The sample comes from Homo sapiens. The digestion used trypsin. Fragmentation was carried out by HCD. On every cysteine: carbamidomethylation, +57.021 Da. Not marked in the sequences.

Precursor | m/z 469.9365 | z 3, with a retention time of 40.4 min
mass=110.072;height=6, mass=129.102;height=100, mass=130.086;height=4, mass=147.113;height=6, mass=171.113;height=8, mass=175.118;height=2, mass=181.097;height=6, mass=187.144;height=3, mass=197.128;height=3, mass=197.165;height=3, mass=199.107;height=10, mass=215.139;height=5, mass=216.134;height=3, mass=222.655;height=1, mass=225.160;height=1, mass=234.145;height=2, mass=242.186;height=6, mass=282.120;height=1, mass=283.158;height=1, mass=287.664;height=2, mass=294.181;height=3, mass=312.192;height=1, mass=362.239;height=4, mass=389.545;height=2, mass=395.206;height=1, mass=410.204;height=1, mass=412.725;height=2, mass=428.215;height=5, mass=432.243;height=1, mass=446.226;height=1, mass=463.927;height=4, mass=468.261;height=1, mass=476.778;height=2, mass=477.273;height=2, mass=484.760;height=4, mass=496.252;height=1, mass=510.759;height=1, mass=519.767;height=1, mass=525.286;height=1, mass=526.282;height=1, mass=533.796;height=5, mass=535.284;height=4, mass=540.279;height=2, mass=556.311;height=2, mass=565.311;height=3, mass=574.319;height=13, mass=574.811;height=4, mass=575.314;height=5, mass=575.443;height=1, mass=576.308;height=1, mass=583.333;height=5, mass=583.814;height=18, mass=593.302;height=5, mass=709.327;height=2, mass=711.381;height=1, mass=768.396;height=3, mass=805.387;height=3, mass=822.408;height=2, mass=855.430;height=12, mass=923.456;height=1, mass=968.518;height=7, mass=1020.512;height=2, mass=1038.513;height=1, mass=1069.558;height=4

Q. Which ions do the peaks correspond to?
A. 129.10 (y1-H2O), 583.81 (y11(2+)), 574.32 (y5), 855.43 (y8), 968.52 (y9), 147.11 (y1), 110.07 (immonium H), 242.19 (b2), 575.31 (y11-H2O(2+)+i), 428.22 (y8(2+)), 593.30 (int. PTISGH), 535.28 (y10(2+)), 1069.56 (y10), 362.24 (y3), 130.09 (y1-NH3), 574.81 (y11-H2O(2+)), 463.93 (precursor-H2O(3+)), 484.76 (y9(2+)), 768.40 (y7), 556.31 (y5-H2O), 389.55 (y11(3+)), 477.27 (y4), 287.66 (y5(2+)), 225.16 (b2-NH3), 711.38 (y6), 395.21 (int. ISGH), 432.24 (y12(3+)), 282.12 (int. SGH), 526.28 (y10-H2O(2+)), 312.19 (b6-NH3(2+))

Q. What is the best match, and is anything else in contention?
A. IKPTISGHPDSKK, 98%